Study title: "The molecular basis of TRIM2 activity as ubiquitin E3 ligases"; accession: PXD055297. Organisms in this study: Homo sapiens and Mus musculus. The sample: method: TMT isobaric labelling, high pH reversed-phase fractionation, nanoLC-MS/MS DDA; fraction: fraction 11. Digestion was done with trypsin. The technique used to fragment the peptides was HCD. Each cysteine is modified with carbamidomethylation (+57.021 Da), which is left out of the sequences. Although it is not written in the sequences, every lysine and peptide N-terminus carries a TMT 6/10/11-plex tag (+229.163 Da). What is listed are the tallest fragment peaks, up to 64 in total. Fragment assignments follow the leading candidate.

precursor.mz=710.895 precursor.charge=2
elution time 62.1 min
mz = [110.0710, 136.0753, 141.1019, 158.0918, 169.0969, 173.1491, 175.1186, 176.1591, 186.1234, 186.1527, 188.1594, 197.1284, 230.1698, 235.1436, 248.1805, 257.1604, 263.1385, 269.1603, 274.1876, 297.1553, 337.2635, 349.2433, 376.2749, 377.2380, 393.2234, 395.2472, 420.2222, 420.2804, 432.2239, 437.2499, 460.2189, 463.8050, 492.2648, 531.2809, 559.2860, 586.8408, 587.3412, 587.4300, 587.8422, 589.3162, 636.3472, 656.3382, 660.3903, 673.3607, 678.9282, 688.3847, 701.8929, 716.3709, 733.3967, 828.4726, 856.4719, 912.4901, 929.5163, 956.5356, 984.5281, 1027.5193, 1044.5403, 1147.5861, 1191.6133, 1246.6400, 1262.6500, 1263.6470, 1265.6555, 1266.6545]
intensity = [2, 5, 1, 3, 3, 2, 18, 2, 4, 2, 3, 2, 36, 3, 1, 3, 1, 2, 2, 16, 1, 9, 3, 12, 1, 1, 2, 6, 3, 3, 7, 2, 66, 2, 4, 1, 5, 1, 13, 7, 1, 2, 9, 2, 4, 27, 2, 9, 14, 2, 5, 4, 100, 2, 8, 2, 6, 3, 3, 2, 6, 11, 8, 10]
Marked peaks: {"175.1186": "y1", "274.1876": "y2", "437.2499": "y3", "636.3472": "y5", "733.3967": "y6", "929.5163": "y8", "1044.5403": "y9", "377.2380": "b1", "492.2648": "b2", "589.3162": "b3", "688.3847": "b4", "856.4719": "b6", "984.5281": "b7", "1147.5861": "b8", "158.0918": "y1-NH3", "257.1604": "y2-NH3", "420.2222": "y3-NH3", "716.3709": "y6-NH3", "912.4901": "y8-NH3", "1027.5193": "y9-NH3", "349.2433": "a1", "660.3903": "a4", "956.5356": "a7", "701.8929": "precursor-H2O++", "141.1019": "internal-PA-CO", "169.0969": "internal-PA", "197.1284": "internal-PV", "235.1436": "internal-YV-CO", "263.1385": "internal-YV", "297.1553": "internal-PAQ", "460.2189": "internal-PAQY", "559.2860": "internal-PAQYV", "656.3382": "internal-PVPAQY", "136.0753": "Imm-Y", "230.1698": "intact tag"}
Likeliest peptide: FDPVPAQYVR
Confidence: secure, 99%
Competing matches: none in contention
PTMs: only the fixed ones
Calculated monoisotopic mass: 1419.7713 Da
Backbone bonds with an ion: 9 of 9
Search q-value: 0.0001
Protein: Neuropilin-2 (Nrp2, O35375)
Location: 563-572
Precursor neutral mass: 1419.775 Da
Residues the ladder does not order: none